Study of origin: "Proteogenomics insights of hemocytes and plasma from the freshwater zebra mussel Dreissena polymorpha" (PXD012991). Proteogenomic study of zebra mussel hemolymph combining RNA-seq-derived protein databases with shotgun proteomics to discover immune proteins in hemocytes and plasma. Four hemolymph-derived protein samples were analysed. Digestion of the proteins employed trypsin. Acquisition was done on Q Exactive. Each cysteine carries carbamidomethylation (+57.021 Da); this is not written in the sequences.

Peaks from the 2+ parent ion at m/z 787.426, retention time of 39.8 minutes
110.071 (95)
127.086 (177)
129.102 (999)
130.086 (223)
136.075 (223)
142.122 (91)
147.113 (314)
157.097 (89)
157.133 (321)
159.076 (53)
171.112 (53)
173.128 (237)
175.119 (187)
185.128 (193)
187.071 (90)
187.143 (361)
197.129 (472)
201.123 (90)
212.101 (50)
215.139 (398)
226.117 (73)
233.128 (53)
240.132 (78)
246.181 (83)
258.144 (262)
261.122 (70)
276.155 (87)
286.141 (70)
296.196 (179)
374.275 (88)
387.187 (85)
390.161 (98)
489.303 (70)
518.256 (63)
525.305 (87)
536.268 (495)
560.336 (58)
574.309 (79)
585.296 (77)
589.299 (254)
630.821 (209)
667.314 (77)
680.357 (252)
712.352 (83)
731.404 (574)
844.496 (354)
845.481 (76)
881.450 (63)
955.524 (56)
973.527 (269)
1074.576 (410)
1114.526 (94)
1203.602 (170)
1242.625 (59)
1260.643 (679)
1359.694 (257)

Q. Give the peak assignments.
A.
- 147.113: y1 +K
- 246.181: y2 +V
- 374.275: y3 +K
- 489.303: y4 +D
- 560.336: y5 +A
- 731.404: y7 +GN
- 844.496: y8 +L
- 973.527: y9 +E
- 1074.576: y10 +T
- 1203.602: y11 +E
- 1260.643: y12 +G
- 630.821: y12++
- 1359.694: y13 +V
- 680.357: y13++
- 215.139: b2 +IT
- 129.102: y1-H2O
- 130.086: y1-NH3
- 955.524: y9-H2O
- 1242.625: y12-H2O
- 197.129: b2-H2O
- 296.196: b3-H2O
- 712.352: b7-H2O
- 187.143: a2
- 157.097: internal-VG
- 159.076: internal-GE-CO
- 171.112: internal-LG
- 173.128: internal-TV-CO
- 187.071: internal-GE
- 201.123: internal-TV
- 240.132: internal-TVG-H2O
- 258.144: internal-TVG
- 286.141: internal-VGE
- 387.187: internal-TVGE

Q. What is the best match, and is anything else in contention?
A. ITVGETELGNADKVK
ID confidence: 99%

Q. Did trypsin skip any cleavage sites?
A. Count: 1. Location: after K13.

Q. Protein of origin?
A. Uncharacterized protein (DPMN_118122, A0A9D4JN80), residues 3230 to 3244.